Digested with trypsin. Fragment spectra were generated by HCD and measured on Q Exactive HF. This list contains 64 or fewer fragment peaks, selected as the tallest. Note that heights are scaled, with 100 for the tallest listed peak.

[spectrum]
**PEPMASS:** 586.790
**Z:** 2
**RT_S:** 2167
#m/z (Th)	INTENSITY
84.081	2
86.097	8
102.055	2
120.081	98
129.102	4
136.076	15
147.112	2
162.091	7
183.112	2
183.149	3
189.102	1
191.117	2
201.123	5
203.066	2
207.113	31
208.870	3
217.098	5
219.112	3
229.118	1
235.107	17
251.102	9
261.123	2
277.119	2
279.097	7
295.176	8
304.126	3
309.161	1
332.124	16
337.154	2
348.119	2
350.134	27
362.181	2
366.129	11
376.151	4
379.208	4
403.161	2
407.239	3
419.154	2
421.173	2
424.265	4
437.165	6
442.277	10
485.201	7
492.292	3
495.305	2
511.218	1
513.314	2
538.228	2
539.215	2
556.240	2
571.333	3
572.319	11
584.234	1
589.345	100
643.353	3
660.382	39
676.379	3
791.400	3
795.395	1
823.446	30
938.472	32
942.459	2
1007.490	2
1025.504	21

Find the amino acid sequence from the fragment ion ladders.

The precursor's neutral mass is 1171.565 Da, given m/z 586.790 and charge 2+.

The y ladder begins at 19.018 (water plus a proton) and is read from the C-terminus:
y(n) 379.208: +360.190 = an unresolved gap
y(n) 492.292: +113.084 = L/I
y(n) 589.345: +97.053 = P
y(n) 660.382: +71.037 = A
y(n) 823.446: +163.064 = Y
y(n) 938.472: +115.026 = D
y(n) 1025.504: +87.032 = S
From the end of the y ladder to the whole peptide (MH+): 147.07 = F

Start at 1.007 (a proton) and follow the b series from the N-terminus:
b2 235.107: +234.100 = perhaps A + Y, or F + S, or H + P (order unknown)
b3 350.134: +115.027 = D
b5 584.234: +234.100 = perhaps A + Y, or F + S, or H + P (order unknown)
b(n) 1007.490: +423.256 = an unresolved gap
Beyond the last b ion, up to the whole peptide (MH+, less water): 147.07 = F

Between the cleavages of b 1007.490 and y 379.208, by the precursor mass: 213.12 = perhaps G + R, or N + V (order unknown)

From these steps alone: FSDYAPL[gap 213.12]F. L = Leu or Ile.

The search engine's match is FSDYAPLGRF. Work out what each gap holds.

Gap 213.12 -> GR (213.123)
Peptide mass: 1171.566 Da (calculated).

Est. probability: 99%
Annotation:
| m/z | ion |
|---|---|
| 589.345 | y5 |
| 120.081 | F immonium |
| 660.382 | y6 |
| 938.472 | y8 |
| 207.113 | a2 |
| 823.446 | y7 |
| 350.134 | b3 |
| 1025.504 | y9 |
| 235.107 | b2 |
| 332.124 | b3-H2O |
| 136.076 | Y immonium |
| 572.319 | y5-NH3 |
| 366.129 | int SDY |
| 251.102 | int DY-CO |
| 295.176 | y5^2+ |
| 86.097 | L/I immonium |
| 279.097 | int DY |
| 437.165 | int SDYA |
| 217.098 | b2-H2O |
| 379.208 | y3 |
| 424.265 | int PLGR |
| 643.353 | y6-NH3 |
| 492.292 | y4 |
| 556.240 | a5 |
| 203.066 | int SD |
| 348.119 | int SDY-H2O |
| 1007.490 | b9 |
| 362.181 | y3-NH3 |
| 584.234 | b5 |